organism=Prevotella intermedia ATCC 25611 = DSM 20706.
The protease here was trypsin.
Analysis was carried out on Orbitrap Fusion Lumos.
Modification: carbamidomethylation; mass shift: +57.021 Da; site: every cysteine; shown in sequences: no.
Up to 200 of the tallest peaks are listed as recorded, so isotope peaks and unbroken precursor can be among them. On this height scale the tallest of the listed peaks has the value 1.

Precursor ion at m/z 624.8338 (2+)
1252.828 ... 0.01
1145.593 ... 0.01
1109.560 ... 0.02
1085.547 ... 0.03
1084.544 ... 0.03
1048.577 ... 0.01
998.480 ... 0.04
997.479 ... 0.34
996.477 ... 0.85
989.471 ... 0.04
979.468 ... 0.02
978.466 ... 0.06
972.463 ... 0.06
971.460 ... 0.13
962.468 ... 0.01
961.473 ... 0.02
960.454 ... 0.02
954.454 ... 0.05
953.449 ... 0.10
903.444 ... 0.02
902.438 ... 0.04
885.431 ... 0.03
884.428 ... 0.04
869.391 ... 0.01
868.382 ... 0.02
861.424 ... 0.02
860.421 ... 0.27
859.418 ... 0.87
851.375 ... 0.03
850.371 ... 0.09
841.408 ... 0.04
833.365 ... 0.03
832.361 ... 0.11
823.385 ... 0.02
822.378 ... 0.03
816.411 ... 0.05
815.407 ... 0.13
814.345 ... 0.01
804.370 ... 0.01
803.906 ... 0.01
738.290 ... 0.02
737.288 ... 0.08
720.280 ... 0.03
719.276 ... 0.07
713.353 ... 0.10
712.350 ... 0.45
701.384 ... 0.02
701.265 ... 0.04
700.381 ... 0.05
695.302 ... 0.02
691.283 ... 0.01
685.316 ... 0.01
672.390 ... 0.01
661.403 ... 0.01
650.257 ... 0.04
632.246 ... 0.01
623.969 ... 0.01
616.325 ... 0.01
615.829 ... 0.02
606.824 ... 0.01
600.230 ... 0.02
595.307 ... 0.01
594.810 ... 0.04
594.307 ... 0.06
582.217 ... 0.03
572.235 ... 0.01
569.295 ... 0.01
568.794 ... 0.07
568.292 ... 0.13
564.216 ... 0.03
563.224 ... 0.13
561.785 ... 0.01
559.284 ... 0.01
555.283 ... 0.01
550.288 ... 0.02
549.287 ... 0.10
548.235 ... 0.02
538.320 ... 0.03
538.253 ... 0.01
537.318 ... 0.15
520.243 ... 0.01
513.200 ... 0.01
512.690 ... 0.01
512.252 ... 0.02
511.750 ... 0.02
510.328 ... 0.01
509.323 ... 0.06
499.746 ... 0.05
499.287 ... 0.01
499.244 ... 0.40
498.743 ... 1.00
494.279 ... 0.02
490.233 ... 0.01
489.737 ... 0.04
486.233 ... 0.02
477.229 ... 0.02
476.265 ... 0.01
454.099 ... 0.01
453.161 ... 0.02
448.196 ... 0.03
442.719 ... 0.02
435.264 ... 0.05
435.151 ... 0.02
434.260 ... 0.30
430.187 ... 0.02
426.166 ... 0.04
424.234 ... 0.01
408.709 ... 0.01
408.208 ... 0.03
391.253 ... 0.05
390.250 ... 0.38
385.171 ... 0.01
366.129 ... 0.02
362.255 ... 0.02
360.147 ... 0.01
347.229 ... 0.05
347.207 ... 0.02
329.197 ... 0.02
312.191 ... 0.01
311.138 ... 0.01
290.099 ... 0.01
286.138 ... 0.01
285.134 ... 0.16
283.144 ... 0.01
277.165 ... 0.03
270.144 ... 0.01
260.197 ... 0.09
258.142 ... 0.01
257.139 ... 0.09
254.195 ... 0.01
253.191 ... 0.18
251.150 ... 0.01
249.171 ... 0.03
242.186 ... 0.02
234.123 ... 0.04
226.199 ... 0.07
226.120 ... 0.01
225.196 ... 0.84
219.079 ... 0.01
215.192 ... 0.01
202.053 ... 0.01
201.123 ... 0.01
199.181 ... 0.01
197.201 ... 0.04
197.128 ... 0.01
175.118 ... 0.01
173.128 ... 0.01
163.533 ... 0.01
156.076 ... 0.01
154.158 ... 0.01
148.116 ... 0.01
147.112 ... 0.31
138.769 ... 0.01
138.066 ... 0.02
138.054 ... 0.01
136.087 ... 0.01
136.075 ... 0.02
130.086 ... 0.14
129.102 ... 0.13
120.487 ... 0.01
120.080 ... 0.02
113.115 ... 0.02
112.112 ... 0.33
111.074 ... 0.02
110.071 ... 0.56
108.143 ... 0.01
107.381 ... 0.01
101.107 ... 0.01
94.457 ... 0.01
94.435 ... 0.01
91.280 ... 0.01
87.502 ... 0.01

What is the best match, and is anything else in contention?
[Delta:H(2)C(2)]-LLHFYDSSIK
Estimated confidence: probable

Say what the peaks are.
498.743 = y8^2; 859.418 = y7; 996.477 = y8; 225.196 = a2; 110.071 = imm(H); 712.350 = y6; 499.244 = y8^2+i; 390.250 = b3; 997.479 = y8+i; 112.112 = a1; 147.112 = y1; 434.260 = y4; 860.421 = y7+i; 253.191 = b2; 285.134 = int. HF; 537.318 = b4; 130.086 = y1-NH3; 971.460 = b8-H2O; 129.102 = y1-H2O; 815.407 = b6; 563.224 = int. HFYD; 713.353 = y6+i; 549.287 = y5; 257.139 = int. HF-CO; 260.197 = y2; 226.199 = a2+i; 978.466 = y8-H2O; 972.463 = b8-H2O+i; 509.323 = a4; 700.381 = b5; 391.253 = b3+i; 435.264 = y4+i; 347.229 = y3; 816.411 = b6+i; 499.746 = y8^2+2i; 489.737 = y8-H2O^2; 998.480 = y8+2i; 989.471 = b8; 902.438 = b7; 884.428 = b7-H2O; 426.166 = int. FYD; 841.408 = y7-H2O; 885.431 = b7-H2O+i; 448.196 = int. HFY; 538.320 = b4+i; 1084.544 = b9-H2O; 408.208 = b6^2; 1085.547 = b9-H2O+i; 861.424 = y7+2i; 1109.560 = y9; 615.829 = precursor-H2O^2; 442.719 = b7-H2O^2; 979.468 = y8-H2O+i; 701.384 = b5+i; 550.288 = y5+i; 136.075 = imm(Y); 486.233 = b8-H2O^2; 362.255 = a3; 120.080 = imm(F); 903.444 = b7+i; 111.074 = imm(H)+i; 113.115 = a1+i; 453.161 = int. YDSS; 242.186 = y2-H2O; 961.473 = a8; 366.129 = int. YDS; 490.233 = y8-NH3^2; 962.468 = a8+i; 286.138 = int. HF+i; 408.709 = b6^2+i; 283.144 = int. FY-CO; 513.200 = int. FYDS; 555.283 = y9^2; 254.195 = b2+i; 510.328 = a4+i; 148.116 = y1+i; 311.138 = int. FY; 672.390 = a5; 173.128 = int. SI-CO; 258.142 = int. HF-CO+i; 290.099 = int. DSS; 616.325 = precursor-H2O^2+i; 251.150 = int. LH; 201.123 = int. SI; 101.107 = imm(K)

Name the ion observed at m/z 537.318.
The signal at m/z 537.318 corresponds to b4, namely the first 4 residues (LLHF), charge 1+.